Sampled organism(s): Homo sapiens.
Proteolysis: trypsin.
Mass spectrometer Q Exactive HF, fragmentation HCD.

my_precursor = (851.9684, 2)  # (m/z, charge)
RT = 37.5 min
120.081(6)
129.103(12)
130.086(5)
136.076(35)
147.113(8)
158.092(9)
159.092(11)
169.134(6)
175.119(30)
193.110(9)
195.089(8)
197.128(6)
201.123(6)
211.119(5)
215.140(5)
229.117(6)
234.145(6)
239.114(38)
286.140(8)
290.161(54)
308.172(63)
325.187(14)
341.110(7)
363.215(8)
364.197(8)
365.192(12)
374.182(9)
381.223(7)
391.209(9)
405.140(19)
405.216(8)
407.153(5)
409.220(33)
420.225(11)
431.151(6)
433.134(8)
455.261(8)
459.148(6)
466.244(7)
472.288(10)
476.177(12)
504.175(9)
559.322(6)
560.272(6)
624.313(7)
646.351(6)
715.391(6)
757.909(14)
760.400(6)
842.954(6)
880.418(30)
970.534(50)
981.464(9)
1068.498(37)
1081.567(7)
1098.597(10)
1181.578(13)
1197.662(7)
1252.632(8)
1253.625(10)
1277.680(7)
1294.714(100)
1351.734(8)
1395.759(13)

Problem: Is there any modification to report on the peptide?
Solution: No reportable modification.

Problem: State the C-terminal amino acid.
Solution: Arginine, R.

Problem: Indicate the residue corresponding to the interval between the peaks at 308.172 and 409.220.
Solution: Between the peaks lies a gap of 101.048, matching threonine (T), for which the residue mass is 101.048.

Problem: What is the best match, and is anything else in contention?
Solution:
1. GLHTPVQPLNSSPSLR - 0.99

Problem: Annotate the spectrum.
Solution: 175.119 = y1; 472.288 = y4; 559.322 = y5; 646.351 = y6; 760.400 = y7; 970.534 = y9; 1098.597 = y10; 1197.662 = y11; 1294.714 = y12; 1395.759 = y13; 308.172 = b3; 409.220 = b4; 158.092 = y1-NH3; 455.261 = y4-NH3; 1081.567 = y10-NH3; 1277.680 = y12-NH3; 757.909 = y14-H2O++; 290.161 = b3-H2O; 391.209 = b4-H2O; 715.391 = b7-H2O; 381.223 = a4; 842.954 = precursor-H2O++; 169.134 = int. PV-CO; 197.128 = int. PV; 201.123 = int. SL; 211.119 = int. HT-CO; 239.114 = int. HT; 325.187 = int. PVQ

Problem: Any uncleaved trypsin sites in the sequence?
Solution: Count: 0.